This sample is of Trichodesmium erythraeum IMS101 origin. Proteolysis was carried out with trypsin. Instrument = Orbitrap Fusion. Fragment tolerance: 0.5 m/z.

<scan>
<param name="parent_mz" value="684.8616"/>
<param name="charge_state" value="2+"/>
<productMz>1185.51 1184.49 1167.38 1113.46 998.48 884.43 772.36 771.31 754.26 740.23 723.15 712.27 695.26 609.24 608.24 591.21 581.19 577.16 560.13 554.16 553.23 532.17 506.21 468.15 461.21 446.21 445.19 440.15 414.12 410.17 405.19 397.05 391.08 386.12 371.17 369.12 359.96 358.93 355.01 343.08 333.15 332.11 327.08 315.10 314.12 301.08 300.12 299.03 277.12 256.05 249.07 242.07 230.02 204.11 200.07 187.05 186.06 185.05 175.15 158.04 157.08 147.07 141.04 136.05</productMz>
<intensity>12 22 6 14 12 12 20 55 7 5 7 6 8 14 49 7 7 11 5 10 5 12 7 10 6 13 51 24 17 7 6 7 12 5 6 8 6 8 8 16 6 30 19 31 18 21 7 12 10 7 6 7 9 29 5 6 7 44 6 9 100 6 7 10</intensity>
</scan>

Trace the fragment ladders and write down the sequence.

Charge 2+ and m/z 684.8616 put the neutral mass of the precursor at 1367.709 Da.

y ladder, read from the C-terminal end, beginning with water plus a proton (19.018):
y1 147.07: +128.05 = K/Q
y2 204.11: +57.04 = G
y3 332.11: +128.00 = K/Q
y4 445.19: +113.08 = L/I
y5 608.24: +163.05 = Y
y6 771.31: +163.07 = Y
y7 884.43: +113.12 = L/I
y8 998.48: +114.05 = N
y9 1113.46: +114.98 = D
y10 1184.49: +71.03 = A
Final y -> MH+: 184.23 = a gap that fits A + L/I, or P + S (order open)

b series read N-terminus first; origin at a proton (1.007):
b2 185.05: +184.04 = a gap that fits A + L/I, or P + S (order open)
b3 256.05: +71.00 = A
b4 371.17: +115.12 = D

Together the steps give [184.04 Da]ADNLYYL(K/Q)G(K/Q), with each open stretch written as its mass. Read L as L or I.

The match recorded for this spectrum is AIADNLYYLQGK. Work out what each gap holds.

184.04 Da is AI, whose residues add up to 184.121.
Its calculated mass is 1367.709 Da, and the precursor gives 1367.709.

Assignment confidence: 0.99
Interpreted peaks:
m/z 147.07: y1
m/z 204.11: y2
m/z 332.11: y3
m/z 445.19: y4
m/z 608.24: y5
m/z 771.31: y6
m/z 386.12: y6++
m/z 884.43: y7
m/z 998.48: y8
m/z 1113.46: y9
m/z 1184.49: y10
m/z 185.05: b2
m/z 256.05: b3
m/z 371.17: b4
m/z 314.12: y3-H2O
m/z 315.10: y3-NH3
m/z 591.21: y5-NH3
m/z 754.26: y6-NH3
m/z 468.15: b5-NH3
m/z 581.19: b6-NH3
m/z 157.08: a2
m/z 343.08: a4
m/z 136.05: Imm-Y
m/z 446.21: y4 isotope
m/z 609.24: y5 isotope
m/z 772.36: y6 isotope
m/z 1185.51: y10 isotope